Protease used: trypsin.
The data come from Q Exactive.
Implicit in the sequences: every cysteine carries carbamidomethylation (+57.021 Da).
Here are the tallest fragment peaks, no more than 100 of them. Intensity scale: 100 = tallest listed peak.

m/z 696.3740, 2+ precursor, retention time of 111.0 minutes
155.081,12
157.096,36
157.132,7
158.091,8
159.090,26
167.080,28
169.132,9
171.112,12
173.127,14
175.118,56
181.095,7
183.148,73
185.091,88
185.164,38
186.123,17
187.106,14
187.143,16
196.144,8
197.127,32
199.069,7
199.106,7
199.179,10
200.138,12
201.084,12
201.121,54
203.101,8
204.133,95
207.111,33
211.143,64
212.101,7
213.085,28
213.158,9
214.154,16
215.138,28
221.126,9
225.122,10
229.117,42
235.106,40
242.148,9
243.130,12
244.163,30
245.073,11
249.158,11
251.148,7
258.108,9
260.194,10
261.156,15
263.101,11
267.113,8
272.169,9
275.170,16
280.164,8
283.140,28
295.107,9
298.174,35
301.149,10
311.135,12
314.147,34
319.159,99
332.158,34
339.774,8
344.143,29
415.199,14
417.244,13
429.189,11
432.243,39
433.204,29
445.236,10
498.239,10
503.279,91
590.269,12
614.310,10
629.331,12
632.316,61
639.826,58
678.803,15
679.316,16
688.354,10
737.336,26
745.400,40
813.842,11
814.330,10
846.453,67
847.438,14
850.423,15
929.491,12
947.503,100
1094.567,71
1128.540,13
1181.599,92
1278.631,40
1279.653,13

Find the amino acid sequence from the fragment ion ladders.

The precursor ion (m/z 696.3740, charge 2+) has a neutral mass of 1390.733 Da.

With water plus a proton (19.018) as the starting point, the y ladder from the C-terminus reads:
y2 204.133: +185.115 = a mass that would fit G + K
y3 319.159: +115.026 = D
y4 432.243: +113.084 = L/I
y5 503.279: +71.036 = A
y6 632.316: +129.037 = E
y7 745.400: +113.084 = L/I
y8 846.453: +101.053 = T
y9 947.503: +101.050 = T
y10 1094.567: +147.064 = F
y11 1181.599: +87.032 = S
Delta mass, final y ion to intact peptide (MH+): 210.14 = a mass that would fit L/I + P

Stepping through the b ions from the N-terminus, beginning from a proton (1.007):
b2 211.143: +210.136 = a mass that would fit L/I + P
b3 298.174: +87.031 = S

From these steps alone: [210.136 Da]SFTTLEALD[185.115 Da]. Each L may be isoleucine.

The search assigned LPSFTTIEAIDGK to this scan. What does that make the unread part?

LP accounts for the 210.136 gap (calc. 210.137).
GK accounts for the 185.115 gap (calc. 185.116).
Total: 1390.734 Da calculated, 1390.733 Da from the precursor.

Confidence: 0.99
Ion assignments:
204.133: y2
319.159: y3
432.243: y4
503.279: y5
632.316: y6
745.400: y7
846.453: y8
947.503: y9
1094.567: y10
1181.599: y11
639.826: y12^2
211.143: b2
298.174: b3
186.123: y2-H2O
187.106: y2-NH3
301.149: y3-H2O
614.310: y6-H2O
929.491: y9-H2O
280.164: b3-H2O
629.331: b6-H2O
183.148: a2
157.096: internal PS-CO
167.080: internal PS-H2O
185.091: internal PS
187.143: internal TI-CO
197.127: internal TI-H2O
201.084: internal EA
201.121: internal ID-CO
203.101: internal TT
207.111: internal SF-CO
215.138: internal TI
225.122: internal IE-H2O
229.117: internal ID
235.106: internal SF
243.130: internal IE
314.147: internal PSF-H2O
332.158: internal PSF
433.204: internal PSFT